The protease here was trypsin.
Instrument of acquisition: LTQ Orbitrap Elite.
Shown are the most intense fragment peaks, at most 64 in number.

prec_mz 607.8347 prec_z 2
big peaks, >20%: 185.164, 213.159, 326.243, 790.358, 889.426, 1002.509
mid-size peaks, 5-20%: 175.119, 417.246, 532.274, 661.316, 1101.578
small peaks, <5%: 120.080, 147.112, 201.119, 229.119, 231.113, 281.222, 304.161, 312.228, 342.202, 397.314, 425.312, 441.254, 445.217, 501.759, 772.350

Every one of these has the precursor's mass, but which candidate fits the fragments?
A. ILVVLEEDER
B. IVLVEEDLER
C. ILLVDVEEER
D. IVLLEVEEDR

IVLVEEDLER, labeled B. Totals of matched b and y ions: 8 for A, 14 for B, 4 for C and 8 for D.

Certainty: confident, 99%
What each peak is: 175.119 (y1+); 185.164 (a2+); 213.159 (b2+); 229.119 (VE internal); 304.161 (y2+); 312.228 (VLV internal); 326.243 (b3+); 342.202 (LVE internal); 397.314 (a4+); 417.246 (y3+); 425.312 (b4+); 445.217 (y7++); 501.759 (y8++); 532.274 (y4+); 661.316 (y5+); 772.350 (y6-H2O+); 790.358 (y6+); 889.426 (y7+); 1002.509 (y8+); 1101.578 (y9+)